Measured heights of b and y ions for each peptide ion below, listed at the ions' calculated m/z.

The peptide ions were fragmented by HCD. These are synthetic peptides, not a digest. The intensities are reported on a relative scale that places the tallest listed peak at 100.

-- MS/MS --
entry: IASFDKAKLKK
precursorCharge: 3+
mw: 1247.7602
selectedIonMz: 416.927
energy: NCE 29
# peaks
1. 568.345 = 100% [y10++]
2. 532.827 = 73% [y9++]
3. 551.835 = 17% [b10++]
4. 185.128 = 14% [b2]
5. 489.311 = 12% [y8++]
6. 147.113 = 10% [y1]
7. 830.546 = 9% [y7]
8. 431.245 = 8% [b8++]
9. 861.483 = 7% [b8]
10. 415.777 = 6% [y7++]
11. 587.424 = 6% [y5]
12. 275.208 = 5% [y2]
13. 715.519 = 5% [y6]
14. 977.614 = 3% [y8]
15. 358.263 = 2% [y6++]
16. 388.292 = 2% [y3]
17. 516.387 = 2% [y4]

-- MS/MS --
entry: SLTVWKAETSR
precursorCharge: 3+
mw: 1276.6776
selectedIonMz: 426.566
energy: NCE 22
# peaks
1. 539.288 = 100% [y9++]
2. 439.230 = 26% [y7++]
3. 201.123 = 17% [b2]
4. 488.764 = 14% [y8++]
5. 563.278 = 8% [y5]
6. 595.830 = 6% [y10++]
7. 691.373 = 4% [y6]
8. 877.453 = 4% [y7]
9. 302.171 = 3% [b3]
10. 346.190 = 2% [y6++]
11. 363.199 = 2% [y3]
12. 492.241 = 2% [y4]

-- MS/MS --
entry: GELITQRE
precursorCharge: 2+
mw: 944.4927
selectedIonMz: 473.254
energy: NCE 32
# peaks
1. 533.268 = 100% [y4]
2. 646.352 = 62% [y5]
3. 187.071 = 33% [b2]
4. 759.436 = 30% [y6]
5. 300.155 = 22% [b3]
6. 432.220 = 10% [y3]
7. 304.162 = 3% [y2]

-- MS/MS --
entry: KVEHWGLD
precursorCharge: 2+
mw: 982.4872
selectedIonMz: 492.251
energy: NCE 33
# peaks
1. 369.190 = 100% [b6++]
2. 494.272 = 66% [b4]
3. 247.129 = 48% [y2]
4. 737.373 = 46% [b6]
5. 425.732 = 41% [b7++]
6. 134.045 = 32% [y1]
7. 490.230 = 25% [y4]
8. 627.289 = 23% [y5]
9. 855.400 = 23% [y7]
10. 680.352 = 14% [b5]
11. 756.331 = 14% [y6]
12. 340.679 = 12% [b5++]
13. 228.171 = 7% [b2]
14. 850.457 = 7% [b7]
15. 304.150 = 5% [y3]

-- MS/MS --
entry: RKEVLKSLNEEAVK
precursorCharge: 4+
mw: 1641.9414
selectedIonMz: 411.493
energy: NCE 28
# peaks
1. 147.113 = 100% [y1]
2. 317.218 = 87% [y3]
3. 477.808 = 86% [b8++]
4. 446.261 = 68% [y4]
5. 599.351 = 58% [b10++]
6. 575.304 = 57% [y5]
7. 534.830 = 45% [b9++]
8. 246.181 = 41% [y2]
9. 699.391 = 30% [b12++]
10. 421.266 = 24% [b7++]
11. 399.903 = 22% [b10+++]
12. 509.282 = 22% [y9++]
13. 663.872 = 20% [b11++]
14. 414.246 = 19% [b3]
15. 626.398 = 18% [b5]
16. 257.161 = 16% [b4++]
17. 285.203 = 16% [b2]
18. 356.889 = 16% [b9+++]
19. 565.824 = 15% [y10++]
20. 377.750 = 14% [b6++]
21. 513.314 = 14% [b4]
22. 689.346 = 13% [y6]
23. 889.463 = 12% [y8]
24. 313.703 = 10% [b5++]
25. 207.627 = 9% [b3++]
26. 442.917 = 8% [b11+++]
27. 615.359 = 7% [y11++]
28. 754.493 = 7% [b6]
29. 496.287 = 4% [y13+++]
30. 143.105 = 3% [b2++]
31. 159.113 = 3% [y3++]
32. 318.875 = 3% [b8+++]
33. 466.596 = 3% [b12+++]
34. 841.525 = 3% [b7]

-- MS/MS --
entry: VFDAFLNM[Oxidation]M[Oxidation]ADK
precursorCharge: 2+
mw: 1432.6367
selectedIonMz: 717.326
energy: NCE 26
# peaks
1. 1187.507 = 100% [y10]
2. 854.375 = 95% [y7]
3. 362.171 = 82% [b3]
4. 741.291 = 82% [y6]
5. 1001.443 = 80% [y8]
6. 247.144 = 49% [b2]
7. 1072.480 = 40% [y9]
8. 433.208 = 38% [b4]
9. 627.248 = 19% [y5]
10. 580.277 = 17% [b5]
11. 667.791 = 16% [y11++]
12. 262.140 = 12% [y2]
13. 501.225 = 11% [y8++]
14. 480.212 = 10% [y4]
15. 693.361 = 9% [b6]
16. 333.177 = 8% [y3]
17. 1334.576 = 7% [y11]
18. 147.113 = 6% [y1]
19. 536.744 = 5% [y9++]
20. 807.404 = 2% [b7]
21. 1287.538 = 2% [b11]

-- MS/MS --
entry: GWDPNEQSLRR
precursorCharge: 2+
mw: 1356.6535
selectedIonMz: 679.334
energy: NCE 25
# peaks
1. 500.270 = 100% [y8++]
2. 175.119 = 2% [y1]
3. 557.784 = 2% [y9++]
4. 244.108 = 1% [b2]
5. 659.395 = 1% [y5]
6. 699.273 = 1% [b6]
7. 1183.549 = 1% [b10]

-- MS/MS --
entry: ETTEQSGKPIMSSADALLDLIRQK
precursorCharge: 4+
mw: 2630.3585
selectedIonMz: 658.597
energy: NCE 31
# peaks
1. 885.993 = 100% [y16++]
2. 715.404 = 90% [y13++]
3. 780.924 = 88% [y14++]
4. 772.468 = 62% [y6]
5. 885.552 = 48% [y7]
6. 681.714 = 45% [y19+++]
7. 231.098 = 43% [b2]
8. 590.998 = 35% [y16+++]
9. 657.441 = 30% [y5]
10. 671.888 = 30% [y12++]
11. 724.400 = 30% [y20+++]
12. 801.097 = 30% [y22+++]
13. 431.272 = 27% [y3]
14. 767.414 = 27% [y21+++]
15. 628.372 = 22% [y11++]
16. 147.113 = 20% [y1]
17. 544.357 = 20% [y4]
18. 837.466 = 20% [y15++]
19. 443.279 = 18% [y7++]
20. 535.340 = 18% [y9++]
21. 592.854 = 15% [y10++]
22. 329.224 = 12% [y5++]
23. 499.821 = 12% [y8++]
24. 998.636 = 12% [y8]
25. 652.703 = 10% [y18+++]
26. 1069.673 = 8% [y9]
27. 1184.700 = 8% [y10]
28. 275.171 = 5% [y2]
29. 386.737 = 5% [y6++]
30. 633.696 = 5% [y17+++]
31. 834.779 = 5% [y23+++]
32. 978.551 = 5% [y18++]
33. 1022.067 = 5% [y19++]
34. 1255.737 = 5% [y11]
35. 461.188 = 2% [b4]

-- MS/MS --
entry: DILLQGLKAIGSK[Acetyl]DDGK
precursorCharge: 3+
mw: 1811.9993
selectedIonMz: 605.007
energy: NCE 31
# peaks
1. 792.951 = 100% [y15++]
2. 736.409 = 63% [y14++]
3. 229.118 = 52% [b2]
4. 748.347 = 52% [y7]
5. 679.867 = 33% [y13++]
6. 342.202 = 28% [b3]
7. 932.468 = 24% [y9]
8. 615.838 = 22% [y12++]
9. 861.431 = 18% [y8]
10. 204.134 = 15% [y2]
11. 952.583 = 13% [b9]
12. 319.161 = 11% [y3]
13. 1060.563 = 11% [y10]
14. 691.326 = 9% [y6]
15. 1230.669 = 8% [y12]
16. 434.188 = 7% [y4]
17. 530.785 = 7% [y10++]
18. 455.286 = 4% [b4]
19. 147.113 = 3% [y1]
20. 640.366 = 3% [b6]
21. 753.451 = 3% [b7]
22. 431.219 = 2% [y8++]
23. 587.327 = 2% [y11++]
24. 881.545 = 2% [b8]
25. 1173.647 = 2% [y11]
26. 374.677 = 1% [y7++]
27. 441.276 = 1% [b8++]

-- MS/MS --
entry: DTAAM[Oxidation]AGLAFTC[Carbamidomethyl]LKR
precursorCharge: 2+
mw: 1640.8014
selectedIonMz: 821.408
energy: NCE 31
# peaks
1. 1065.587 = 100% [y9]
2. 1136.625 = 89% [y10]
3. 895.482 = 81% [y7]
4. 824.445 = 63% [y6]
5. 359.156 = 44% [b4]
6. 288.119 = 33% [b3]
7. 1008.566 = 33% [y8]
8. 175.119 = 30% [y1]
9. 677.376 = 26% [y5]
10. 677.852 = 24% [y12++]
11. 1283.660 = 24% [y11]
12. 642.334 = 22% [y11++]
13. 506.192 = 17% [b5]
14. 713.371 = 15% [y13++]
15. 634.250 = 11% [b7]
16. 763.895 = 11% [y14++]
17. 217.082 = 9% [b2]
18. 568.816 = 9% [y10++]
19. 577.229 = 9% [b6]
20. 576.329 = 7% [y4]
21. 747.334 = 7% [b8]
22. 303.214 = 6% [y2]
23. 416.298 = 6% [y3]
24. 533.297 = 6% [y9++]
25. 818.371 = 6% [b9]
26. 1354.697 = 6% [y12]
27. 504.787 = 4% [y8++]

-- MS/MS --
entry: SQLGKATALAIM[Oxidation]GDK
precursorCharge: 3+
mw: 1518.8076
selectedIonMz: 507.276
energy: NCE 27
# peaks
1. 652.866 = 100% [y13++]
2. 650.318 = 87% [y6]
3. 216.098 = 62% [b2]
4. 579.281 = 47% [y5]
5. 757.420 = 40% [b8]
6. 596.324 = 37% [y12++]
7. 763.402 = 27% [y7]
8. 466.197 = 26% [y4]
9. 935.487 = 14% [y9]
10. 382.205 = 12% [y7++]
11. 834.439 = 12% [y8]
12. 1006.524 = 12% [y10]
13. 319.161 = 11% [y3]
14. 329.182 = 11% [b3]
15. 290.144 = 10% [y5++]
16. 147.113 = 9% [y1]
17. 870.504 = 9% [b9]
18. 941.541 = 9% [b10]
19. 325.663 = 7% [y6++]
20. 379.214 = 7% [b8++]
21. 567.813 = 7% [y11++]
22. 435.756 = 6% [b9++]
23. 686.383 = 6% [b7]
24. 585.336 = 5% [b6]
25. 343.695 = 1% [b7++]
26. 386.203 = 1% [b4]

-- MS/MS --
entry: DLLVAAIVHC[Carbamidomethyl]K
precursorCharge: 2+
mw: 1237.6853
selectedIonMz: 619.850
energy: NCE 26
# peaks
1. 798.429 = 100% [y7]
2. 897.497 = 55% [y8]
3. 342.202 = 52% [b3]
4. 727.392 = 40% [y6]
5. 505.794 = 35% [y9++]
6. 229.118 = 32% [b2]
7. 441.271 = 23% [b4]
8. 543.271 = 19% [y4]
9. 656.355 = 19% [y5]
10. 307.143 = 15% [y2]
11. 444.202 = 15% [y3]
12. 512.308 = 13% [b5]
13. 1010.582 = 11% [y9]
14. 449.252 = 10% [y8++]
15. 696.429 = 9% [b7]
16. 147.113 = 6% [y1]
17. 562.336 = 5% [y10++]
18. 795.497 = 5% [b8]
19. 932.556 = 5% [b9]
20. 399.718 = 2% [y7++]
21. 1092.587 = 2% [b10]

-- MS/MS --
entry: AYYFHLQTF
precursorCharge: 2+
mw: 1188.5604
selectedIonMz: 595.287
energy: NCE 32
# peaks
1. 166.086 = 100% [y1]
2. 267.134 = 85% [y2]
3. 955.467 = 70% [y7]
4. 235.108 = 65% [b2]
5. 795.382 = 44% [b6]
6. 923.441 = 42% [b7]
7. 645.336 = 34% [y5]
8. 682.298 = 32% [b5]
9. 792.404 = 25% [y6]
10. 398.171 = 13% [b3]
11. 1024.489 = 8% [b8]
12. 395.193 = 6% [y3]
13. 508.277 = 5% [y4]
14. 1118.531 = 5% [y8]
15. 545.239 = 3% [b4]

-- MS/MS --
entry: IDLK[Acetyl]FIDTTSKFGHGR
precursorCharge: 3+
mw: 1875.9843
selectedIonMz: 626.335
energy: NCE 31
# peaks
1. 683.349 = 100% [y12++]
2. 768.402 = 46% [y13++]
3. 609.815 = 33% [y11++]
4. 882.457 = 32% [y15++]
5. 229.118 = 30% [b2]
6. 824.944 = 27% [y14++]
7. 1105.538 = 26% [y10]
8. 573.289 = 24% [y5]
9. 553.273 = 22% [y10++]
10. 495.759 = 21% [y9++]
11. 788.416 = 18% [y7]
12. 426.221 = 16% [y4]
13. 1218.623 = 16% [y11]
14. 990.512 = 15% [y9]
15. 889.464 = 11% [y8]
16. 1365.691 = 11% [y12]
17. 701.384 = 8% [y6]
18. 232.140 = 6% [y2]
19. 342.202 = 6% [b3]
20. 659.376 = 6% [b5]
21. 369.199 = 5% [y3]
22. 175.119 = 4% [y1]
23. 445.236 = 4% [y8++]
24. 512.308 = 4% [b4]
25. 394.712 = 3% [y7++]